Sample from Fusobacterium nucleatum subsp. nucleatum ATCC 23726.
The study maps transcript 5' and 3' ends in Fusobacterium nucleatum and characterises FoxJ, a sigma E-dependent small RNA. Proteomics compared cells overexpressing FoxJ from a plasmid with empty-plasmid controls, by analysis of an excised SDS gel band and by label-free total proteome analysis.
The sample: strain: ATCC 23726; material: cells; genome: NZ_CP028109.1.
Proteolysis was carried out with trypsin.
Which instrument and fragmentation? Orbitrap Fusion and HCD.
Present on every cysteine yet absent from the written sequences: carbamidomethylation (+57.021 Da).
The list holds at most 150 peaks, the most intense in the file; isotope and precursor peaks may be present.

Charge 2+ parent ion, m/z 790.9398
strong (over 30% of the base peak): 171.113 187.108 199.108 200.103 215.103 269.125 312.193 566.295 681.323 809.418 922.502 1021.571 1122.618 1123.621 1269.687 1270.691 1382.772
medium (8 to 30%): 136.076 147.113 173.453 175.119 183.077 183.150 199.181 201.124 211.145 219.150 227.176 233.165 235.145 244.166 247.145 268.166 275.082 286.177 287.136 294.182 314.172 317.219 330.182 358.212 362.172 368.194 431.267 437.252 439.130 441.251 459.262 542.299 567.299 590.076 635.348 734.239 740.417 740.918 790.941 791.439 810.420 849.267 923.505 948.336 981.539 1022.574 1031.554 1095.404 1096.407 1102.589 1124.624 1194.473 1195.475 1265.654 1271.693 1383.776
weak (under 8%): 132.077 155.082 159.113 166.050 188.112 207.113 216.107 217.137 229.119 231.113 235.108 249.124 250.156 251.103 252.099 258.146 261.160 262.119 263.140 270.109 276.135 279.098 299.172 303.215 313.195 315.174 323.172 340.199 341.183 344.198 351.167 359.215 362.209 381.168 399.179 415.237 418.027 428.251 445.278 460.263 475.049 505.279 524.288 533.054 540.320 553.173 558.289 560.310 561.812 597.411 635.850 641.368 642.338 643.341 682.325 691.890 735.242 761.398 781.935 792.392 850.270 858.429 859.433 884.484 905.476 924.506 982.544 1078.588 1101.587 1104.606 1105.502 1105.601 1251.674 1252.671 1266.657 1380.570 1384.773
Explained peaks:
136.08	Imm-Y
171.11	a2
175.12	y1
183.15	int PL-CO
199.11	b2
201.12	int TV
211.15	int PL
231.11	int FT-H2O
233.17	int LF-CO
235.15	int YV-CO
249.12	int FT
261.16	int LF
263.14	int YV
294.18	b3-H2O
312.19	b3
313.20	b3+i
344.20	int LFT-H2O
362.21	int LFT
431.27	a4
437.25	y3
441.25	b4-H2O
459.26	b4
460.26	b4+i
542.30	b5-H2O
560.31	b5
561.81	y9^2
566.30	y4
567.30	y4+i
635.35	y10^2
635.85	y10^2+i
641.37	b6-H2O
681.32	y5
682.33	y5+i
691.89	y11^2
740.42	y12^2
740.92	y12^2+i
781.94	precursor-H2O^2
790.94	precursor^2
791.44	precursor^2+i
809.42	y6
810.42	y6+i
905.48	y7-NH3
922.50	y7
923.51	y7+i
924.51	y7+2i
1021.57	y8
1022.57	y8+i
1104.61	y9-H2O
1105.60	y9-H2O+i
1122.62	y9
1123.62	y9+i
1124.62	y9+2i
1251.67	y10-H2O
1252.67	y10-NH3
1269.69	y10
1270.69	y10+i
1271.69	y10+2i
1382.77	y11
1383.78	y11+i
1384.77	y11+2i
Peptide: TPLFTVLKDEYVR
Conf.: 0.99
Modifications: none | Calculated mass: 1579.8610 Da | Mass error: +2.6 ppm | Intensity explained: 57% | Bond coverage: 11 of 12 | Protein: arginase (cad, D5RE99) | Protein positions: 9-21 | Measured neutral mass: 1579.865 Da
Probable co-eluting peptide: DVVYAFQLHFNPK, charge 2, m/z 789.41; its peaks: y1 147.11, b2 215.10, y2 244.17, b3 314.17, y3 358.21, y4 505.28, y5 642.34, y9 1101.59